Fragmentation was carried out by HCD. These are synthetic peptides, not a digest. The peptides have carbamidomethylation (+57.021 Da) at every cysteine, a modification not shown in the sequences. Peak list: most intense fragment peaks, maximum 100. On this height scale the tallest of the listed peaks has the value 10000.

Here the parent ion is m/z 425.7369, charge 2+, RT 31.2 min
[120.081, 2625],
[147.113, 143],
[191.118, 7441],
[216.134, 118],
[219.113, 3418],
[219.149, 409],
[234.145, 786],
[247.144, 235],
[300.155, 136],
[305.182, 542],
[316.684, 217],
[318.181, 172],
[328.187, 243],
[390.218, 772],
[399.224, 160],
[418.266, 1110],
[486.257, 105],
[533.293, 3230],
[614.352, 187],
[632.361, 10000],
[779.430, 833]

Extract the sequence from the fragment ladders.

The precursor's neutral mass is 849.459 Da, given m/z 425.7369 and charge 2+.

The y ions, taken from the C-terminus, build up from water plus a proton (19.018):
y1 147.113: +128.095 = K
y2 234.145: +87.032 = S
y3 305.182: +71.037 = A
y4 418.266: +113.084 = L/I
y5 533.293: +115.027 = D
y6 632.361: +99.068 = V
y7 779.430: +147.069 = F
From: last y ion; to: whole peptide (MH+); difference: 71.04 = A

The b series goes from the N-terminus, and its starting value is a proton (1.007):
b2 219.113: +218.106 = possibly A + F (order not shown)
b3 318.181: +99.068 = V

The matched peptide is AFVDLASK, calculated mass 849.460 Da. The masses do not tell L from I, so that choice is not read from the ladders.

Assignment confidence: 99%
Assignments: 147.11: y1; 234.15: y2; 305.18: y3; 418.27: y4; 533.29: y5; 632.36: y6; 316.68: y6^2+; 779.43: y7; 390.22: y7^2+; 219.11: b2; 318.18: b3; 216.13: y2-H2O; 614.35: y6-H2O; 191.12: a2; 219.15: internal-FV-CO; 247.14: internal-FV; 300.16: internal-DLA; 328.19: internal-VDL; 399.22: internal-VDLA; 120.08: Imm-F